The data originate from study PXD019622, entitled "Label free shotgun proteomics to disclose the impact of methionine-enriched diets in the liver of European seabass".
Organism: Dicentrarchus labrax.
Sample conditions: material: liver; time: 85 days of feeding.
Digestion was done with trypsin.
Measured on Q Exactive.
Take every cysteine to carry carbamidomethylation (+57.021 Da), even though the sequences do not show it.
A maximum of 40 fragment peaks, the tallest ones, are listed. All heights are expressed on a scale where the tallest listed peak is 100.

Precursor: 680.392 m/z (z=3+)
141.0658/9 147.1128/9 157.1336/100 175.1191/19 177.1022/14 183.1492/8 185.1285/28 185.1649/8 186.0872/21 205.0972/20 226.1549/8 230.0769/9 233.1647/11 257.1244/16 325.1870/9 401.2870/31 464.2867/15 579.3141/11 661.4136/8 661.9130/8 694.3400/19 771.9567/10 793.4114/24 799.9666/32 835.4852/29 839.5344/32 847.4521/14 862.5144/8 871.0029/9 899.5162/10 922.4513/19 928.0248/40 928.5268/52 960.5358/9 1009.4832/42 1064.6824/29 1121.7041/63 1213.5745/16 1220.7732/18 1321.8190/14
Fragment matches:
* 175.1191 = y1
* 401.2870 = y3
* 839.5344 = y7
* 1064.6824 = y9
* 1121.7041 = y10
* 1220.7732 = y11
* 1321.8190 = y12
* 661.4136 = y12 2+
* 799.9666 = y15 2+
* 835.4852 = y16 2+
* 871.0029 = y17 2+
* 899.5162 = y18 2+
* 928.0248 = y19 2+
* 185.1285 = b2
* 157.1336 = a2
* 186.0872 = int GGA
* 226.1549 = int PK
* 257.1244 = int GGAA
* 661.9130 = y12 2+ isotope
* 928.5268 = y19 2+ isotope
Call: ALGGAAGGYTVGPKPLIDLLR, confident
Modified residues: none
Intensity explained: 67%
Bonds covered: 12 of 20
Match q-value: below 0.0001
Protein's organism: Dicentrarchus labrax
Stretches of unproven order: A1-L2, G7-Y9, P13-K14, P15-D18